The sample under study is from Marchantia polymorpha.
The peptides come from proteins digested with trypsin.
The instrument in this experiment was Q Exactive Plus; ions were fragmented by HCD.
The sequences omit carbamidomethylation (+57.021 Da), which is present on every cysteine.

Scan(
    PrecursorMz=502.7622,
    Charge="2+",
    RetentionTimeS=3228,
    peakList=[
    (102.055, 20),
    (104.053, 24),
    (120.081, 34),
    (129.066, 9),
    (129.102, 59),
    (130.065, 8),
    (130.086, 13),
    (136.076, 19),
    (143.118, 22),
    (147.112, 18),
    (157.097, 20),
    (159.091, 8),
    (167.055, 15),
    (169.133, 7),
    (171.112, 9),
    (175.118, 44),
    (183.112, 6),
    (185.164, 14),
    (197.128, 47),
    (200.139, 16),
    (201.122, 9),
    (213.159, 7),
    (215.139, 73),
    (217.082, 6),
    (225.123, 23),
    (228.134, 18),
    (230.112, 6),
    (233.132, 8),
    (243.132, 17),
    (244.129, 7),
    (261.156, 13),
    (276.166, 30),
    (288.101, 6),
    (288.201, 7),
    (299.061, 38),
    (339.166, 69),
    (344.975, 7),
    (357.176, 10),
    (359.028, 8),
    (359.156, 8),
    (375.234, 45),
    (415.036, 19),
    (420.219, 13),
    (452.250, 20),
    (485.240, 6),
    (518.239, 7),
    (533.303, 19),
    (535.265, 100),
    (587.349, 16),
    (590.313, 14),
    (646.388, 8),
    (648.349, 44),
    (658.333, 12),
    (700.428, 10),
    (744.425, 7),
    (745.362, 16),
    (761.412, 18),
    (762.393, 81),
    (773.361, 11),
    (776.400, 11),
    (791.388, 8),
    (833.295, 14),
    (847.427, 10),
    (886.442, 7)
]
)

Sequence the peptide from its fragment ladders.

Precursor m/z = 502.7622, charge = 2+, neutral mass = 1003.510 Da.

y ladder as read from the C-terminus, with water plus a proton (19.018) as the base:
y1 175.118: +156.100 = R
y2 276.166: +101.048 = T
y3 375.234: +99.068 = V
y4 535.265: +160.031 = C(+57.02)
y5 648.349: +113.084 = L/I
y6 762.393: +114.044 = N
What is left from the last y ion to MH+: 242.12 = perhaps E + L/I, or K + N (order unknown)

From a start of one proton (1.007), the b ions read from the N-terminal end:
b2 243.132: +242.125 = perhaps E + L/I, or K + N (order unknown)
b3 357.176: +114.044 = N

So far the sequence reads <242.125>NLCVTR, with masses in place of the unread parts. Leu and Ile weigh the same, so both are written L.

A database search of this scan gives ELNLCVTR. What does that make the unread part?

242.125 Da is EL, whose residues add up to 242.127.
Calculated mass 1003.512 Da; observed 1003.510 Da.

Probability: 99%
Ions assigned: a1 = 102.055, y1 = 175.118, internal VT-H2O = 183.112, internal LN-CO = 200.139, internal VT = 201.122, a2 = 215.139, b2-H2O = 225.123, internal LN = 228.134, b2 = 243.132, y2 = 276.166, b3-H2O = 339.166, b3 = 357.176, y3 = 375.234, b4-H2O = 452.250, y4-NH3 = 518.239, y4 = 535.265, y5 = 648.349, y6-NH3 = 745.362, y6 = 762.393